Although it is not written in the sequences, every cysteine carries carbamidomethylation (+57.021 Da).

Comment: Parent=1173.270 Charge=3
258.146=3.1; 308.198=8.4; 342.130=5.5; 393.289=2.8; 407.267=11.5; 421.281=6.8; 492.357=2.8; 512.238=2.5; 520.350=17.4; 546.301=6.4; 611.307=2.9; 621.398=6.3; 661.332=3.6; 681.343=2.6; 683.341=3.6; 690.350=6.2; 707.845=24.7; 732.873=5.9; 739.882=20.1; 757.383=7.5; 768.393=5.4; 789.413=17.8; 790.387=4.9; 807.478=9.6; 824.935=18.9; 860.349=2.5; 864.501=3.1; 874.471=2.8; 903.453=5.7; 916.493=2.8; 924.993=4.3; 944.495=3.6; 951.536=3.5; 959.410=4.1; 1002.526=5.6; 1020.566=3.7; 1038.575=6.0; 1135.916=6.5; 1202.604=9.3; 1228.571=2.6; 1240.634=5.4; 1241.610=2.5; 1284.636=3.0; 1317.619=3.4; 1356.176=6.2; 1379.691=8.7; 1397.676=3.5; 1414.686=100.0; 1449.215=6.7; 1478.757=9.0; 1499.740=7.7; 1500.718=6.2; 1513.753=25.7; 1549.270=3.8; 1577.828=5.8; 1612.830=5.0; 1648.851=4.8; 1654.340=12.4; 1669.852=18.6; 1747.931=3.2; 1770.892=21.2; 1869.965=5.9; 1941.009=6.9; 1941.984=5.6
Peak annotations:
258.146: internal-VTG
308.198: b3
342.130: internal-PED
393.289: a4
421.281: b4
492.357: a5
512.238: internal-PDAEV
520.350: b5
546.301: y4
611.307: internal-PEDVVA
621.398: b6
661.332: y5
707.845: y12^2+
757.383: y13^2+
807.478: b7
864.501: b8
903.453: y7
951.536: b9
1002.526: y8
1202.604: y10
1240.634: y23^2+
1356.176: y26^2+
1379.691: b13
1414.686: y12
1449.215: y27^2+
1478.757: b14
1499.740: y28^2+
1513.753: y13
1549.270: y29^2+
1577.828: b15
1612.830: y14
1648.851: b16
1654.340: y31^2+
1669.852: y15
1747.931: b17
1770.892: y16
1869.965: y17
1941.009: y18
Peptide call: PLPIVTWGSSPEDVVAVTGVVPDAEVIEDENKR (possible, 50%) or LPPIVTWGSSPEDVVAVTGVVPDAEVIEDENKR (unlikely, 25%)
These differ by one swap of neighbours.

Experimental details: The digesting enzyme was trypsin. For these measurements the instrument was Q Exactive.